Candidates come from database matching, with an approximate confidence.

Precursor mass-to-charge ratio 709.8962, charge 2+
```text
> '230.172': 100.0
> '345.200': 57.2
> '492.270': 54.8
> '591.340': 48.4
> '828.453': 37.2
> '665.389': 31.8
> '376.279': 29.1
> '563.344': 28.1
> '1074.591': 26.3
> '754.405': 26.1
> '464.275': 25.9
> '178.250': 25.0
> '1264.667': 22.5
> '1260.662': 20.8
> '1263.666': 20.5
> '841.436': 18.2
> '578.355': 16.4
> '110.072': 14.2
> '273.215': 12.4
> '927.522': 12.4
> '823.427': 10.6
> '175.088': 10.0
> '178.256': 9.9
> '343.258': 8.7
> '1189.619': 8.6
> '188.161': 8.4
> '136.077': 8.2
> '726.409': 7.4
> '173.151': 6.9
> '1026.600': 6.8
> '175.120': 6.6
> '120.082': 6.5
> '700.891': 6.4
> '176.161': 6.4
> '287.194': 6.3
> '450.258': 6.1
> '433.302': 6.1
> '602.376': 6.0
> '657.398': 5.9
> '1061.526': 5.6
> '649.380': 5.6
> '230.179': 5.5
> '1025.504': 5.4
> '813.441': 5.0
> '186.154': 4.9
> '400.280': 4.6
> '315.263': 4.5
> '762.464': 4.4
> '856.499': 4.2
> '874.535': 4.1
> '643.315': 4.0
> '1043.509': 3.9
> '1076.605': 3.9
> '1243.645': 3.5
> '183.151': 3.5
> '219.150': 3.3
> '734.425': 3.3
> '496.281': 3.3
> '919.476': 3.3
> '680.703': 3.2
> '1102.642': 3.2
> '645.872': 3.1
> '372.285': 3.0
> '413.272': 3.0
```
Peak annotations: y1 +K(+229.16) = 376.279; y2 +W(+15.99) = 578.355; y3 +S = 665.389; y4 +Y = 828.453; y5 +V = 927.522; y6 +F = 1074.591; b1 +(+229.16)-D = 345.200; b2 +F = 492.270; b3 +V = 591.340; b4 +Y = 754.405; b5 +S = 841.436; b6 +W(+15.99) = 1043.509; b5-H2O = 823.427; b6-H2O = 1025.504; a2 = 464.275; a3 = 563.344; a4 = 726.409; a5 = 813.441; precursor-H2O^2+ = 700.891; imm(F) = 120.082; imm(Y) = 136.077; cleaved tag = 230.172
Top hit: (+229.16)-DFVYSW(+15.99)K(+229.16) [0.90]
Modified residues: a TMT 6/10/11-plex tag on the N-terminus, oxidation on W6 and a TMT 6/10/11-plex tag on K7; Chemical formula: C63[13C]8H101N11[15N]2O17; Theoretical neutral mass: 1417.7647 Da; Explained intensity: 65%; Cleavages seen: 6 of 6; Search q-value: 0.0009

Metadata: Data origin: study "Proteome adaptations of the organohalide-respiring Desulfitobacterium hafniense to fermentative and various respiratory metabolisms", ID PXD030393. The sample originates from Desulfitobacterium hafniense DCB-2. Sample details: strain: DCB-2; material: cells; extract: OFF-Gel peptide fraction; fraction: 05. Protease for the digest: trypsin. Fragment spectra were generated by HCD and measured on Orbitrap Fusion Lumos.